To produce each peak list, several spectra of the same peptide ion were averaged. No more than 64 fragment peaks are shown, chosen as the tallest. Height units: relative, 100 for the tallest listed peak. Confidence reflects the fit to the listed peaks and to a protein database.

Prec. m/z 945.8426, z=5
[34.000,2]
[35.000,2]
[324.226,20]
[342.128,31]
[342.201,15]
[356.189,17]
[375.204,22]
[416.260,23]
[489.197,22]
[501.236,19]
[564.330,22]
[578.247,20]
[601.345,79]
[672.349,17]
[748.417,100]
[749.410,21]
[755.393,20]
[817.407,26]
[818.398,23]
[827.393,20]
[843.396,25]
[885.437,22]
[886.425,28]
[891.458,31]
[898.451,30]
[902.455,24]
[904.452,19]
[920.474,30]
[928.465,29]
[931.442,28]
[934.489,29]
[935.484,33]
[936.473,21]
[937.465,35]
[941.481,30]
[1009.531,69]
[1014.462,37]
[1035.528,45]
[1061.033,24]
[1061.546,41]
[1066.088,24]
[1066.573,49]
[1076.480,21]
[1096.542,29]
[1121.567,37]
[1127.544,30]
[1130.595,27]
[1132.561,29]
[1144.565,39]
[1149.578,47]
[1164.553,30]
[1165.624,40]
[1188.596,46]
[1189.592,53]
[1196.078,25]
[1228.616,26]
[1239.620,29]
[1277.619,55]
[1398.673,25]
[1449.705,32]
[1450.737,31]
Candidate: QPEHSN(deam)PLEC(cam)DTLC(cam)FMGTTVVSGTAQAMVIATGANTWFGQLAGR [uncertain, 60%]; or other [uncertain, 40%]
Interpreted peaks:
ion	m/z
y4	416.260
y6 +GQ	601.345
y7 +F	748.417
y8 +W	934.489
y9 +T	1035.528
y10 +N	1149.578
y12 +GA	1277.619
y14 +AT	1449.705
y10-17	1132.561
b8-18	886.425
y7+i	749.410
y8+i	935.484
y8+2i	936.473

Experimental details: This one is from Escherichia coli. The data were collected using HCD fragmentation.